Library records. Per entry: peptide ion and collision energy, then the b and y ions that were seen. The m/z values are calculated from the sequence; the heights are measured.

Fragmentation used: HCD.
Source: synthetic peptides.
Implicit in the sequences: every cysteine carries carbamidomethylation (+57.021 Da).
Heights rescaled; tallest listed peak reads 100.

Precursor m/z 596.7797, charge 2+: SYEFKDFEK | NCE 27
147.113=41 (y1)
251.103=91 (b2)
276.155=7 (y2)
380.145=45 (b3)
407.211=6 (y6++)
423.224=36 (y3)
471.732=36 (y7++)
527.214=8 (b4)
538.251=29 (y4)
553.264=44 (y8++)
655.309=3 (b5)
666.346=34 (y5)
770.336=24 (b6)
813.414=74 (y6)
917.404=7 (b7)
942.457=100 (y7)
1046.447=17 (b8)
1105.520=2 (y8)

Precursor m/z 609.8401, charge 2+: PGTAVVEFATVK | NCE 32
147.113=29 (y1)
155.081=77 (b2)
246.181=17 (y2)
256.129=65 (b3)
327.166=79 (b4)
347.229=22 (y3)
397.226=2 (y7++)
418.266=19 (y4)
426.235=38 (b5)
446.761=2 (y8++)
525.303=12 (b6)
565.334=29 (y5)
654.346=8 (b7)
694.377=45 (y6)
793.445=100 (y7)
801.414=6 (b8)
872.451=4 (b9)
892.514=59 (y8)
963.551=34 (y9)
973.499=4 (b10)
1064.599=23 (y10)
1121.620=40 (y11)

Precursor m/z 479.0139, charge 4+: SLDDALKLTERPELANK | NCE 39
131.081=2 (y2++)
147.113=100 (y1)
201.123=68 (b2)
261.156=58 (y2)
316.150=5 (b3)
332.193=23 (y3)
336.190=5 (y6++)
414.240=8 (y7++)
433.586=6 (y11+++)
445.277=14 (y4)
478.762=7 (y8++)
479.266=30 (b9++)
494.959=9 (y13+++)
502.214=3 (b5)
529.285=34 (y9++)
533.302=8 (y14+++)
571.644=18 (y15+++)
585.828=72 (y10++)
649.875=59 (y11++)
671.372=18 (y6)
706.417=18 (y12++)
741.936=11 (y13++)
827.473=8 (y7)
856.477=6 (b8)
956.516=8 (y8)
957.525=4 (b9)
1057.564=38 (y9)
1170.648=38 (y10)
1298.743=4 (y11)